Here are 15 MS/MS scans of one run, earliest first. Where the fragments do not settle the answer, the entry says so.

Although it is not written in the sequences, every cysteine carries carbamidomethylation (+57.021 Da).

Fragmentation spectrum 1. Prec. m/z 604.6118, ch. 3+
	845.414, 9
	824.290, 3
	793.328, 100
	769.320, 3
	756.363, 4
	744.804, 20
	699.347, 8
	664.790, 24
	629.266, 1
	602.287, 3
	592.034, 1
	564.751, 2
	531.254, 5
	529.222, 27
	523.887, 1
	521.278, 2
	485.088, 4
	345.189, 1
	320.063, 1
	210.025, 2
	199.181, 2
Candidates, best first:
1) LIPCAEAASDENASVSR with a sodium ion in place of a proton (+21.982 Da) (unlocalised) - 0.40
2) none of these - 0.60
What each peak is:
  793.328 y15++
  529.222 y10++
  664.790 y13++
  744.804 y14++
  199.181 a2
  564.751 y11++
  629.266 y12++

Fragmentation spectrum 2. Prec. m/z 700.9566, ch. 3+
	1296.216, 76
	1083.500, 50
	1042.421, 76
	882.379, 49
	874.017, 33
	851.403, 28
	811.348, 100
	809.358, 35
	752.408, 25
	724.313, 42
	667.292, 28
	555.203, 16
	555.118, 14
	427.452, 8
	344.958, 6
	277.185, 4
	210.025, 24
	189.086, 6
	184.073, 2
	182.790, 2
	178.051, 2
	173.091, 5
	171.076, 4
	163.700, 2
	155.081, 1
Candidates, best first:
1) EQCGSQAGGALCASGLCCSK - 0.90
What each peak is:
  811.348 y7
  1042.421 y9
  882.379 y8
  724.313 y6
  667.292 y5

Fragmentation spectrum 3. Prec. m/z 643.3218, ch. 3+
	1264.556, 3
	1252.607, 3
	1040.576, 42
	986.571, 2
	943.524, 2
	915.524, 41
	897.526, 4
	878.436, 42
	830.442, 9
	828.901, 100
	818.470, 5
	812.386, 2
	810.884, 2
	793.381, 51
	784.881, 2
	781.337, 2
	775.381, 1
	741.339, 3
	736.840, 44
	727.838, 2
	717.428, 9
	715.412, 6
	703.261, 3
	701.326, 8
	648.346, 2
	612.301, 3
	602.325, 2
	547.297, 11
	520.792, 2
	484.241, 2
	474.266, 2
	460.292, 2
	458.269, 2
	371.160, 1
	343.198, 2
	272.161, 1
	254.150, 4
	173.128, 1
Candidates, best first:
1) ASGSGDNNLAPLDLQTPTR via the M+1 peak - 0.90
What each peak is:
  1040.576 y9
  830.442 y7
  715.412 y6
  703.261 b8
  943.524 y8
  602.325 y5
  474.266 y4
  520.792 y9++

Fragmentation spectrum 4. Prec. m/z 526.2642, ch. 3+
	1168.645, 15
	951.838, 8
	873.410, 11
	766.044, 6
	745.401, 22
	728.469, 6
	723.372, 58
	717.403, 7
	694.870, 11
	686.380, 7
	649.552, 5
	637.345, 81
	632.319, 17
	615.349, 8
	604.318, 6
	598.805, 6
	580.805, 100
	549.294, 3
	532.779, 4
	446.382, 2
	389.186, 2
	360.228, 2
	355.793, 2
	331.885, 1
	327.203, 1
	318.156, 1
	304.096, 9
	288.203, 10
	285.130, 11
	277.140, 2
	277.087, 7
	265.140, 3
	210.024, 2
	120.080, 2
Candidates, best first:
1) MGDLPPSAGAQLEIR, carrying a sodium ion in place of a proton (+21.982 Da) at an undetermined site - 0.35
2) none of these - 0.65
What each peak is:
  580.805 y11++
  637.345 y12++
  723.372 y14++
  288.203 y2
  304.096 b3

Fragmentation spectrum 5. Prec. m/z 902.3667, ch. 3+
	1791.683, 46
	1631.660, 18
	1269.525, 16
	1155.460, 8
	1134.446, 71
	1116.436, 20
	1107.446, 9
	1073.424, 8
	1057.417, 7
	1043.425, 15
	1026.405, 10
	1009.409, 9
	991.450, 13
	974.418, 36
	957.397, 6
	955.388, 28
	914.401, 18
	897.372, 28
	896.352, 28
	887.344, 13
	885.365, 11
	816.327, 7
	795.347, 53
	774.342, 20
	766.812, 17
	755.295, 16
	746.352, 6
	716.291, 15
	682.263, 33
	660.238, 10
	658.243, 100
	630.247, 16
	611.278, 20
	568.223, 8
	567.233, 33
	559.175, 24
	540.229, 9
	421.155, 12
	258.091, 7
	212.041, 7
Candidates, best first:
1) TCHCVPPGTSGNYEACPCYFNLT - 0.90
What each peak is:
  658.243 b5
  795.347 int. PCYFNL
  1791.683 b16
  682.263 int. PCYFN
  896.352 b16++
  897.372 y7-NH3
  559.175 b4
  1631.660 b15
  914.401 y7
  630.247 a5
  755.295 b6
  716.291 b13++
  887.344 b16-H2O++
  421.155 int. PCY
  568.223 int. PCYF
  816.327 b15++
  1057.417 y8-NH3

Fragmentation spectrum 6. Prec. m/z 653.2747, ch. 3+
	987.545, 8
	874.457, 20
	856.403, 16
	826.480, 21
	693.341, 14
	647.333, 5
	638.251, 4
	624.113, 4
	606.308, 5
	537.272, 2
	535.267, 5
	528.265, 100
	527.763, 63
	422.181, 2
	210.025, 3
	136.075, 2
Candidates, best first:
1) DESSYYDLEYSAISCR - 0.90
What each peak is:
  856.403 y7
  693.341 y6
  535.267 y4
  606.308 y5
  136.075 Imm-Y
  422.181 y3

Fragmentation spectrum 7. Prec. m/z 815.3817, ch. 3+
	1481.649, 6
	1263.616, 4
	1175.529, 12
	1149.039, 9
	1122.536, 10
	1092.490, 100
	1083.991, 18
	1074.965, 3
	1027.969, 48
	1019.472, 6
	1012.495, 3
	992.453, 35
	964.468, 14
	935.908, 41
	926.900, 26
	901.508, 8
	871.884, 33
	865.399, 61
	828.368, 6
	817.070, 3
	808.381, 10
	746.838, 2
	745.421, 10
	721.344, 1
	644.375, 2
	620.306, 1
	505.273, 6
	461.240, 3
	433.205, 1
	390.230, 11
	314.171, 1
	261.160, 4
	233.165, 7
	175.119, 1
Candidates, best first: no reliable match

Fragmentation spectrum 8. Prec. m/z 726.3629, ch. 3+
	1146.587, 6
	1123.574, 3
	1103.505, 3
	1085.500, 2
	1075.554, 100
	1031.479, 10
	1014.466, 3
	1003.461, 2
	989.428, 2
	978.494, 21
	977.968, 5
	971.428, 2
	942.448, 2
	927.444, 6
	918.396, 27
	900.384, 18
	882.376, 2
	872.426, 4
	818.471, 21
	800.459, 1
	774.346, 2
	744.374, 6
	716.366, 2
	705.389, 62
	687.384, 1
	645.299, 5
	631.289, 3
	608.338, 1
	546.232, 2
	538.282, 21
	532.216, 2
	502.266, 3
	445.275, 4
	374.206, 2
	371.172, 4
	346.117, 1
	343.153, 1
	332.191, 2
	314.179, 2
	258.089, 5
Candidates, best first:
1) LSCGQVESGLAPCLPYLQGK - 0.99
What each peak is:
  1075.554 y9
  705.389 y6
  918.396 b9
  978.494 y8
  818.471 y7
  538.282 y9++
  900.384 b9-H2O
  1031.479 b10
  1146.587 y10
  744.374 int. PCLPYL
  645.299 b6
  258.089 int. PC
  445.275 y4
  371.172 int. PCL
  502.266 int. PYLQ
  631.289 int. PCLPY
  546.232 b5
  774.346 b7
  374.206 int. LPY
  332.191 y3
  314.179 y3-H2O
  608.338 y5
  346.117 int. CGQ

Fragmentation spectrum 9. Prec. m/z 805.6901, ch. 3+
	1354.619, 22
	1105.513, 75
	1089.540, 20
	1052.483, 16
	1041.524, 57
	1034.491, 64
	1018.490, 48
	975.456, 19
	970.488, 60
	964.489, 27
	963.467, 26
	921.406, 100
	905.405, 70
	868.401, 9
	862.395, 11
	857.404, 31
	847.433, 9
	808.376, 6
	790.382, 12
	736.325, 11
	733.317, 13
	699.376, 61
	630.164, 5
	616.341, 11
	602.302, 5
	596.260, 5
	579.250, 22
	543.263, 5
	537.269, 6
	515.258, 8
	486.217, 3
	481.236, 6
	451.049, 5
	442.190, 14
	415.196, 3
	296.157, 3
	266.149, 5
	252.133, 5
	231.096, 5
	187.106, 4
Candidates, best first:
1) TEMCSFPTENLAIDNIEM[Oxidation]QR - 0.85
2) none of these - 0.15
What each peak is:
  921.406 y7
  1105.513 y9
  1034.491 y8
  970.488 y8-CH4SO
  1041.524 y9-CH4SO
  857.404 y7-CH4SO
  579.250 y4
  442.190 int. PTEN
  231.096 b2

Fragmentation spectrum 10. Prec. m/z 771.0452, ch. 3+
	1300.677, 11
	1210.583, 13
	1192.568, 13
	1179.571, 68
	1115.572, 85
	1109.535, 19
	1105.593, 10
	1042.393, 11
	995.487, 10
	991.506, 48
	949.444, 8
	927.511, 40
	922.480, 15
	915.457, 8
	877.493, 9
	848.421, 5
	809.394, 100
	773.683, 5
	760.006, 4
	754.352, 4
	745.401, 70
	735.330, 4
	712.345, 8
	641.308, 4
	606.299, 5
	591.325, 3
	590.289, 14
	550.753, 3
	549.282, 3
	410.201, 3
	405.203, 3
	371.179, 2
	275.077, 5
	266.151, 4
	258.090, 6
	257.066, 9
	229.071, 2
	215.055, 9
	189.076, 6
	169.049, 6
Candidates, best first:
1) LTCGQVTSTLAPCLPYLM[Oxidation]NR - 0.90
What each peak is:
  809.394 y6
  1115.572 y9-CH4SO
  745.401 y6-CH4SO
  1179.571 y9
  922.480 y7
  590.289 y9++
  712.345 y5
  641.308 b6-H2O
  405.203 y6++
  549.282 y4

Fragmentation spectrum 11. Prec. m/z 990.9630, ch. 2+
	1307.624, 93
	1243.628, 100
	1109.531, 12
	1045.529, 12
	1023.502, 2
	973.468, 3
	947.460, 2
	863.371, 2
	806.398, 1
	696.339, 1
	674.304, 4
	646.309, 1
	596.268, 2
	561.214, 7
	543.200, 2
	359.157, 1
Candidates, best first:
1) SGVDSDIPTPFESLDVM[Oxidation]R - 0.90
What each peak is:
  1243.628 y11-CH4SO
  1307.624 y11
  1045.529 y9-CH4SO
  1109.531 y9
  561.214 b6
  674.304 b7
  543.200 b6-H2O
  947.460 y17++
  359.157 b4
  646.309 a7

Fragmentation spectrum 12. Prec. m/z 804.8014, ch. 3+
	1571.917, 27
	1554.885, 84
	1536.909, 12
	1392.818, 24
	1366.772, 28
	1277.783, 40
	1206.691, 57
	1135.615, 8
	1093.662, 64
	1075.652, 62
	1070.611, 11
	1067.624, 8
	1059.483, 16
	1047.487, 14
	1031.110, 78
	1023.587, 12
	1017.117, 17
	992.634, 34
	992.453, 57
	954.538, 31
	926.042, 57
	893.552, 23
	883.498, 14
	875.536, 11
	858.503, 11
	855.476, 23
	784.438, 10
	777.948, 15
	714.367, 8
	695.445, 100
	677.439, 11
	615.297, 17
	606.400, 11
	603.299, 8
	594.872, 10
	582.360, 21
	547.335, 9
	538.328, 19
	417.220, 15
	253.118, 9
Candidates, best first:
1) KPVASVLPTVTIANYKPAPLVAY - 0.90
What each peak is:
  695.445 b7
  1554.885 b15
  1031.110 b20++
  1093.662 b11
  1075.652 b11-H2O
  926.042 b18++
  1206.691 parent++
  1277.783 b13
  893.552 b9
  582.360 b6
  538.328 b11-H2O++
  777.948 b15++
  875.536 b9-H2O
  677.439 b7-H2O
  858.503 y8
  594.872 b12-H2O++
  547.335 b11++
  253.118 y2
  1135.615 y10

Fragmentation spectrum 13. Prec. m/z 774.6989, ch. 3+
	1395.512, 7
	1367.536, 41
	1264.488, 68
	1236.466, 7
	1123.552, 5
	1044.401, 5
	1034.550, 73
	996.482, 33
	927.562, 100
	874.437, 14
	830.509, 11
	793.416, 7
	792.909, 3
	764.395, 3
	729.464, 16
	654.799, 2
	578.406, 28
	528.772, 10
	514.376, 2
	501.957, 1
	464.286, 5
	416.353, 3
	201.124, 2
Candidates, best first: not identified

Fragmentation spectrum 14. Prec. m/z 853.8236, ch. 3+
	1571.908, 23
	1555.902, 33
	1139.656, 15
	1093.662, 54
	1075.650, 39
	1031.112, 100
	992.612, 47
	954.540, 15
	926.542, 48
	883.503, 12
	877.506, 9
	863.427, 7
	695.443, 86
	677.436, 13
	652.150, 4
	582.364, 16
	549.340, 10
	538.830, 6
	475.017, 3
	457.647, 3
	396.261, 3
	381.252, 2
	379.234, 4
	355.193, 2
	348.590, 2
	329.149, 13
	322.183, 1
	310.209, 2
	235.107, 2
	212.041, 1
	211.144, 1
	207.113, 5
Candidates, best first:
1) KPVASVLPTVTIANYKPAPLVAYF - 0.90
What each peak is:
  1031.112 b20++
  695.443 b7
  1093.662 b11
  992.612 b10
  1075.650 b11-H2O
  582.364 b6
  329.149 y2
  677.436 b7-H2O
  549.340 int. PAPLVA
  538.830 b11-NH3++
  207.113 int. AY-CO
  379.234 b4-NH3
  396.261 b4
  235.107 int. AY
  381.252 int. APLV
  211.144 int. LP

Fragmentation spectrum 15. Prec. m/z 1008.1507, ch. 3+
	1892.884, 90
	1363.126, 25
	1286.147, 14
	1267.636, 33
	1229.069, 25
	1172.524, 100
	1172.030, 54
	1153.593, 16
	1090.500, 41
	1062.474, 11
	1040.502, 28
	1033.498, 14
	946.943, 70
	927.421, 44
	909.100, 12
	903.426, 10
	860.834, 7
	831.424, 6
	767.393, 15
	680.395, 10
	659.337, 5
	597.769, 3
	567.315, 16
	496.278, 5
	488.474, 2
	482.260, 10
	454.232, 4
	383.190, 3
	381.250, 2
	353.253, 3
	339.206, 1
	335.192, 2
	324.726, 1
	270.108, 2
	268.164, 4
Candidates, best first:
1) ALDPGLIYDATPEDYVNLLCGLDFTSK plus a sodium ion in place of a proton (+21.982 Da), site not determined - 0.40
2) none of these - 0.60
What each peak is:
  1172.524 y20++ isotope
  1892.884 y16
  946.943 y16++
  1172.030 y20++
  927.421 y8
  1090.500 y19++
  1267.636 y11
  1040.502 y9
  567.315 b6
  1153.593 y10
  767.393 y7
  680.395 b7
  482.260 y4
  659.337 int. PGLIYD
  454.232 b5
  268.164 int. PGL
  383.190 int. LDPG
  381.250 int. PGLI
  335.192 y3
  270.108 int. DPG

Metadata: Proteins were proteolysed with trypsin. Spectra were acquired on Q Exactive.